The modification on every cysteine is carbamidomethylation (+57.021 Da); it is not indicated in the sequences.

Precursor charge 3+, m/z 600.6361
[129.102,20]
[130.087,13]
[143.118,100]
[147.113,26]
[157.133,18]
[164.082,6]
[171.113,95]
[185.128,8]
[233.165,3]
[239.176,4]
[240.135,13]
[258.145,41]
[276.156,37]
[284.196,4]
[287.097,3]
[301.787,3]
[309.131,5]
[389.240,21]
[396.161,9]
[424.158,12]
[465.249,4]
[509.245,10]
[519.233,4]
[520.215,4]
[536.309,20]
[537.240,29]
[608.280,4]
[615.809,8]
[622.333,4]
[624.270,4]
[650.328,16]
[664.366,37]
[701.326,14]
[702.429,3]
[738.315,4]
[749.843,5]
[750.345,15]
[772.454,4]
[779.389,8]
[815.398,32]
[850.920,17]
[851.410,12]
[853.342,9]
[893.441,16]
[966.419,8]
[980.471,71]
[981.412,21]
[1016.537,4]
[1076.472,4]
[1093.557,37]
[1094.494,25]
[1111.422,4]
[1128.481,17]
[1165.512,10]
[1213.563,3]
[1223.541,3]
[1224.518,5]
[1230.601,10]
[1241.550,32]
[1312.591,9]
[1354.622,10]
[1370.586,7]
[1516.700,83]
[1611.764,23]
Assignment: VALN[+0.9840]GNHLSNDGAFIEK - 0.90; VALNGN[+0.9840]HLSNDGAFIEK - 0.05
Chemical formula: C78H122N22O27
Error: +0.8 ppm
Bonds covered: 13 of 16
Taxon: Sordaria macrospora
Precursor neutral mass: 1798.886 Da
Interpreted peaks (first sequence):
y1-H2O	129.102
y1-NH3	130.087
a2	143.118
y1	147.113
int. AL-CO	157.133
b2	171.113
int. AL	185.128
y2-H2O	258.145
y2	276.156
b3	284.196
int. N[+0.9840]GN	287.097
int. GNH	309.131
y3	389.240
int. N[+0.9840]GNH	424.158
y4	536.309
y11++	615.809
y6	664.366
y14-H2O++	749.843
y14-NH3++	750.345
y7	779.389
y15++	815.398
y16++	850.920
y8	893.441
y9	980.471
y10	1093.557
y11	1230.601
y14	1516.700
y15-H2O	1611.764

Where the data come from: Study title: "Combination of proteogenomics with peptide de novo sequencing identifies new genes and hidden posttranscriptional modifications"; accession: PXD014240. Taxonomy: Sordaria macrospora. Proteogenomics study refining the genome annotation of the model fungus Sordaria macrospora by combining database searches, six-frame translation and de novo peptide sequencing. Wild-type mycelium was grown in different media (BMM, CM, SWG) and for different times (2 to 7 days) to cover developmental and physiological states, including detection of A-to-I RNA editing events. Experimental condition: strain: R19027 (wild type); genotype: wild type; genome: PRJNA391581; material: mycelium; time: 7 days; medium: BMM liquid medium; method: trypsin digestion, pH 8. Enzyme used for proteolysis: trypsin.